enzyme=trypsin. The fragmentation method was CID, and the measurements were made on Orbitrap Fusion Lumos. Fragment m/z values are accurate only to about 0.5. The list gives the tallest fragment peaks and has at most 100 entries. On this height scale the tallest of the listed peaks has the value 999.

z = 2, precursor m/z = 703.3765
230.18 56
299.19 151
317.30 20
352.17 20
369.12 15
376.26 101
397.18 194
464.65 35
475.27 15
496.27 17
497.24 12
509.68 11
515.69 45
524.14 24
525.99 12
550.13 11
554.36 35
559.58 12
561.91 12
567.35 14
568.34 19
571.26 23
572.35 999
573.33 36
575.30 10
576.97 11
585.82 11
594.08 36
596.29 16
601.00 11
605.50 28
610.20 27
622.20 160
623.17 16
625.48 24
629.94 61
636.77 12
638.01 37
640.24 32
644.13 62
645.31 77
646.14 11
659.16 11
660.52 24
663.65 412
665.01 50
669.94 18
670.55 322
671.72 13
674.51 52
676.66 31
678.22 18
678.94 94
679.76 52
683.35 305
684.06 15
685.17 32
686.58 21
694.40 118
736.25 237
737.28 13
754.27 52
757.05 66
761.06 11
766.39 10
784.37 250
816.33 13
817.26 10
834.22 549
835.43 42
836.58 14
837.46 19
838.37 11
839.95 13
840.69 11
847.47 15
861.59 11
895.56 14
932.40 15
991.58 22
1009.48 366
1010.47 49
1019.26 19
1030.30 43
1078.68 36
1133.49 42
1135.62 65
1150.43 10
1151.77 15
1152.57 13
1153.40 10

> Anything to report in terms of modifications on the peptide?
Yes. To report: a TMT 6/10/11-plex tag on the N-terminus, phosphorylation on S1 and a TMT 6/10/11-plex tag on K8.

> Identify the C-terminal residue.
Residue: lysine (K).

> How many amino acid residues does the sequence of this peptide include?
Number of residues: 8.

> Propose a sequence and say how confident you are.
{"(tmt)-S(ph)PQPDPVK(tmt)": "98%"}

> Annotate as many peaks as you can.
376.26: y1
397.18: b1
524.14: b3-H3PO4
554.36: y3-H2O
572.35: y3
573.33: y3 isotope
622.20: b3
623.17: b3 isotope
694.40: prec-H2O 2+
736.25: b5-H3PO4
737.28: b5-H3PO4 isotope
784.37: y5
834.22: b5
932.40: b7-H3PO4
991.58: y7-H2O
1009.48: y7
1010.47: y7 isotope
1030.30: b7

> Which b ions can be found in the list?
b1, b3, b5 and b7.

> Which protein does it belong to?
Proliferation marker protein Ki-67 (MKI67, P46013), residues 1983 to 1990.

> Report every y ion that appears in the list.
y1, y3, y5 and y7.

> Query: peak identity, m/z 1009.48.
The identity of the m/z 1009.48 peak is y7: the last 7 residues (PQPDPVK), charge 1+.